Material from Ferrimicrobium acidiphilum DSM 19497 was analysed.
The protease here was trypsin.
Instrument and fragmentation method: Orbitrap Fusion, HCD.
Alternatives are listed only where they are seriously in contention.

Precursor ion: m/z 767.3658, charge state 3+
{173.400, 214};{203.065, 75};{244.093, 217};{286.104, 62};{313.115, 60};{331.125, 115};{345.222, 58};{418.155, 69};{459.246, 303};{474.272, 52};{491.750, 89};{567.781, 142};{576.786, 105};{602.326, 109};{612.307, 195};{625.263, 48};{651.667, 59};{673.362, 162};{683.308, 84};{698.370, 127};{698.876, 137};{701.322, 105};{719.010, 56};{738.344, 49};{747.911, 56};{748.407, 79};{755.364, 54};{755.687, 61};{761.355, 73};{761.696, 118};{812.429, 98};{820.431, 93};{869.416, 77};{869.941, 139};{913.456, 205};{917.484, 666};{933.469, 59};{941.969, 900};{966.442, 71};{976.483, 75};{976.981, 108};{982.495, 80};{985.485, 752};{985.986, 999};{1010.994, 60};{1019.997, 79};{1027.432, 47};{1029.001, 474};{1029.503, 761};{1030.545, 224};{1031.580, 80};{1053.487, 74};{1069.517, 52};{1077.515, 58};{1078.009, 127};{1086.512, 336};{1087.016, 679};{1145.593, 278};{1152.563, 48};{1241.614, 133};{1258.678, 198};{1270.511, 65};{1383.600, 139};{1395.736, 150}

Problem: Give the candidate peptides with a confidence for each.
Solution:
* GADSSGSDEVHLDLPFAQELGR (confidence 99%)

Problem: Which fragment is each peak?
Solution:
| m/z | ion |
|---|---|
| 345.222 | y(3) |
| 474.272 | y(4) |
| 602.326 | y(5) |
| 673.362 | y(6) |
| 820.431 | y(7) |
| 917.484 | y(8) |
| 459.246 | y(8)++ |
| 1145.593 | y(10) |
| 1258.678 | y(11) |
| 1395.736 | y(12) |
| 698.370 | y(12)++ |
| 747.911 | y(13)++ |
| 812.429 | y(14)++ |
| 869.941 | y(15)++ |
| 913.456 | y(16)++ |
| 941.969 | y(17)++ |
| 985.485 | y(18)++ |
| 1029.001 | y(19)++ |
| 1086.512 | y(20)++ |
| 244.093 | b(3) |
| 331.125 | b(4) |
| 418.155 | b(5) |
| 1270.511 | b(13) |
| 1383.600 | b(14) |
| 976.483 | y(18)-H2O++ |
| 1019.997 | y(19)-H2O++ |
| 1077.515 | y(20)-H2O++ |
| 1078.009 | y(20)-NH3++ |
| 313.115 | b(4)-H2O |
| 761.355 | prec-H2O+++ |
| 203.065 | int. DS |
| 698.876 | y(12)++ M+1 |
| 748.407 | y(13)++ M+1 |
| 761.696 | prec-H2O+++ M+1 |
| 976.981 | y(18)-H2O++ M+1 |
| 985.986 | y(18)++ M+1 |
| 1029.503 | y(19)++ M+1 |
| 1087.016 | y(20)++ M+1 |

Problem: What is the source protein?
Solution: Glucose-6-phosphate 1-dehydrogenase (zwf2, A0A0D8FTF9), residues 378 to 399.

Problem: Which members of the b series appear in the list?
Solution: b3, b4, b5, b13 and b14.